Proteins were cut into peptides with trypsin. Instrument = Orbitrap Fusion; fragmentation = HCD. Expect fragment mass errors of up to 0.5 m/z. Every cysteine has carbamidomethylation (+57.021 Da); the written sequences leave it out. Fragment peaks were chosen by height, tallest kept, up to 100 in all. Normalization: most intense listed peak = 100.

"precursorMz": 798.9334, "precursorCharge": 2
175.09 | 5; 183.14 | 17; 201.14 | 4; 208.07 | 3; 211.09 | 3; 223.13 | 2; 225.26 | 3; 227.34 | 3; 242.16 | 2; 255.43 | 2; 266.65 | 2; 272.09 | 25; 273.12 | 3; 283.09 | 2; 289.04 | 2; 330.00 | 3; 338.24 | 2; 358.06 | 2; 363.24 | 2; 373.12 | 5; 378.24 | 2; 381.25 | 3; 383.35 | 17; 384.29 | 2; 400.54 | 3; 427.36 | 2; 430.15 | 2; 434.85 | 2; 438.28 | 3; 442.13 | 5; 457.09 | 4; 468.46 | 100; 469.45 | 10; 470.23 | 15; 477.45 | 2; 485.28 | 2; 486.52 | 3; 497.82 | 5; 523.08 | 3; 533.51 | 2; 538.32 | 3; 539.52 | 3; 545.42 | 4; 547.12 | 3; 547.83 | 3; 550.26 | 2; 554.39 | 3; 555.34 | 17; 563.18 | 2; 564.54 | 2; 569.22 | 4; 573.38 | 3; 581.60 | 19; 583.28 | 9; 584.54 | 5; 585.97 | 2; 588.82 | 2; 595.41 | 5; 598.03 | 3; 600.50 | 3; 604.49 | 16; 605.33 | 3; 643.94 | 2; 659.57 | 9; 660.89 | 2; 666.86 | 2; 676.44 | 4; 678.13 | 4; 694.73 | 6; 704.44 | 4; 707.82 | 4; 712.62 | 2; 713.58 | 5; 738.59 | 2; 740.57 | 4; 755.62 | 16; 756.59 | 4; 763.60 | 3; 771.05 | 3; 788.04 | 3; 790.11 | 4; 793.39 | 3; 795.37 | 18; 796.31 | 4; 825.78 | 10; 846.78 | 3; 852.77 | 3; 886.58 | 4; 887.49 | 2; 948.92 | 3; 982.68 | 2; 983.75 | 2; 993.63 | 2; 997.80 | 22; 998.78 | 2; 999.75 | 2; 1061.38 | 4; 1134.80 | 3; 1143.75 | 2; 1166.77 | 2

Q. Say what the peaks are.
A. 272.09: y2 +PR; 468.46: y4 +PV; 581.60: y5 +I; 694.73: y6 +L; 825.78: y7 +M; 997.80: y9 +GD; 604.49: y11²⁺ +PI; 600.50: b5; 225.26: b2-H2O; 470.23: b4-NH3; 583.28: b5-NH3; 755.62: b7-NH3; 886.58: b8-NH3; 999.75: b9-NH3; 756.59: b7-NH3+i; 887.49: b8-NH3+i

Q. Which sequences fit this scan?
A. QNFPIGDMLIPVPR (99%)

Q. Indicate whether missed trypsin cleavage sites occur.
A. None.

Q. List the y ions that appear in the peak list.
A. y2, y4, y5, y6, y7, y9 and y11.

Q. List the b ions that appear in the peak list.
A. b5.